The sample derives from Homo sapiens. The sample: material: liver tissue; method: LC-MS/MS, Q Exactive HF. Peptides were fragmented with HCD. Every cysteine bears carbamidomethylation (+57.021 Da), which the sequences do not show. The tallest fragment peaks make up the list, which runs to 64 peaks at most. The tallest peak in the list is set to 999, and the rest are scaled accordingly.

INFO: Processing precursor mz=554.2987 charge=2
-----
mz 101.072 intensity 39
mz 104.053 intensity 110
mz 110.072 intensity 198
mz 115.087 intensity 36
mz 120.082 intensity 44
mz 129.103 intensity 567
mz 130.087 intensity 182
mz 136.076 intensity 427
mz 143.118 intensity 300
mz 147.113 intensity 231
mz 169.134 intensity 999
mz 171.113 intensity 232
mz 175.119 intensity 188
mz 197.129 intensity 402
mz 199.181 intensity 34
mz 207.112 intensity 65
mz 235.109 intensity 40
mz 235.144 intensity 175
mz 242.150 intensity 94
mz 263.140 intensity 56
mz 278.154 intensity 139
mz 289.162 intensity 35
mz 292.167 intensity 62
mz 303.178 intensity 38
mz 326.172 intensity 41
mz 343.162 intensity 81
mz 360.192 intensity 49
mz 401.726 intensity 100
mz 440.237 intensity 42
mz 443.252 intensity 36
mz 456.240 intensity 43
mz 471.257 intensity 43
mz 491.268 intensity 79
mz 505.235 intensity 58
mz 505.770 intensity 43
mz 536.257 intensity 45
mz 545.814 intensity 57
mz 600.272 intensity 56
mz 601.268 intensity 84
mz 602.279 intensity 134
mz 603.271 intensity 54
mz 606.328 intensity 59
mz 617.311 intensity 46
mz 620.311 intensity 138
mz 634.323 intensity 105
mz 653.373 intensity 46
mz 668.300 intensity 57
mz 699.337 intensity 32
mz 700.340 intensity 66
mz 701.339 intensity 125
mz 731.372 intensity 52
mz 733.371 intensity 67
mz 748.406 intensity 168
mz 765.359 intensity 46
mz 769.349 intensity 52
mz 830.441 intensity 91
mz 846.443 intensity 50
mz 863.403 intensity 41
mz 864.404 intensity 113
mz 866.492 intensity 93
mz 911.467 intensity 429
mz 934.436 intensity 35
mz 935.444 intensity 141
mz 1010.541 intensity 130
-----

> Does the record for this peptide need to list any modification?
Negative.

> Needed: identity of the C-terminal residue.
That is lysine (K).

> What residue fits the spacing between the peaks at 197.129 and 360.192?
The separation is 163.063, consistent with tyrosine (Y) at residue mass 163.063.

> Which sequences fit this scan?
{"PVYKENVMK": 0.99}

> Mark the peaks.
a2 169.13; y1-H2O 129.10; y7 911.47; immonium Y 136.08; b2 197.13; y1 147.11; y1-NH3 130.09; internal VY-CO 235.14; y6 748.41; y2 278.15; y5 620.31; y8 1010.54; immonium M 104.05; b7 830.44; internal ENV 343.16; y4 491.27; internal YK 292.17; internal VY 263.14; b6 731.37; b3 360.19; b4-NH3 471.26; y7^2 456.24; y8^2 505.77

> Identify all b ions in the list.
b2, b3, b6 and b7.